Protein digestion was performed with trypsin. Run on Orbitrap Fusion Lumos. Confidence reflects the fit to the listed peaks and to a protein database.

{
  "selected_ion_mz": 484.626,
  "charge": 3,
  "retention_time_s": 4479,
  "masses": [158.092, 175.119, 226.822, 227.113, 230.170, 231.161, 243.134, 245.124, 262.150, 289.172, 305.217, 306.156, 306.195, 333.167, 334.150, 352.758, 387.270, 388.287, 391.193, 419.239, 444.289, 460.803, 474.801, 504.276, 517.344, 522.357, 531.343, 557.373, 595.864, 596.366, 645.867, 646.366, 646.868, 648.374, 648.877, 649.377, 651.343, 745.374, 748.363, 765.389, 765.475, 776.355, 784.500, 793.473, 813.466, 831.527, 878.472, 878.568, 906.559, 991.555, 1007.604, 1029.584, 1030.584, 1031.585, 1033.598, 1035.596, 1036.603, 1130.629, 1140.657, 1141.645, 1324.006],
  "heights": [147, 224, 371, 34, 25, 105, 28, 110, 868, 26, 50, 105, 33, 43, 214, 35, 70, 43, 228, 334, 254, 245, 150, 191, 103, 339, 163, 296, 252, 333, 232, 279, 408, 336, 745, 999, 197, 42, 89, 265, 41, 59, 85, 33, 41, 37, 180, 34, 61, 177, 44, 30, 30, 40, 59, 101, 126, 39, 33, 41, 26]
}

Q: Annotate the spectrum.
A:
ion	m/z
y1-NH3	158.092
y1	175.119
b1++	231.161
y2-NH3	245.124
y2	262.150
y3	391.193
b5++	474.801
y4	504.276
b6++	531.343
b2-NH3	557.373
b7++	595.864
b7++ isotope	596.366
y5	651.343
y6-NH3	748.363
y6	765.389
b4-NH3	784.500
y7	878.472
y8	991.555

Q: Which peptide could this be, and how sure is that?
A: [+304.2071]-RLLNFLESR
Confidence: 99%